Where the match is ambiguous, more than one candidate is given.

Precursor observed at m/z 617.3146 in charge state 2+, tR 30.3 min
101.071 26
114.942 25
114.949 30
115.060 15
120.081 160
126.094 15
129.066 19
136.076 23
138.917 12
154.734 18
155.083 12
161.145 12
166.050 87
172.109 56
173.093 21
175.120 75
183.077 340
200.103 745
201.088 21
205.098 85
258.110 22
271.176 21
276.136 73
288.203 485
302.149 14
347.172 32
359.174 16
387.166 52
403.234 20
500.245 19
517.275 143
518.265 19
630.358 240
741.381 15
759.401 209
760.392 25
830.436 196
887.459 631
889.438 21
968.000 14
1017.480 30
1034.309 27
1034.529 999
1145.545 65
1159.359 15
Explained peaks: y1 +R 175.12, y2 +L 288.20, y3 +D 403.23, y4 +N 517.28, y5 +L 630.36, y6 +E 759.40, y7 +A 830.44, y8 +G 887.46, y9 +F 1034.53, b2 +AQ 200.10, b3 +F 347.17, y2-NH3 271.18, y4-NH3 500.25, b2-NH3 183.08, b4-NH3 387.17, a2 172.11, internal-GA 129.07, internal-AE-CO 173.09, internal-AE 201.09, internal-FG 205.10, internal-GAE 258.11, internal-QF 276.14, imm Q 101.07, imm F 120.08
Interpretation: AQFGAELNDLR
Probability correct: 0.99
Modifications: none; Precursor error: -0.2 ppm; Matched intensity: 90%; Cleavages seen: 9 of 10; Protein match: Myosin heavy chain, muscle (ANN_16030, A0ABQ8SHU0); Protein's organism: Periplaneta americana; Measured neutral mass: 1232.615 Da; Residues whose order the peaks leave open: A1-Q2

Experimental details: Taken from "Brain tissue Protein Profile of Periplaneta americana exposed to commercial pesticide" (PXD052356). Sample species: Periplaneta americana. Recorded for this sample: material: brain tissue; treatment: commercial pesticide (Laxman Rekha). Cleaved with trypsin. Run on Q Exactive, fragmented with HCD.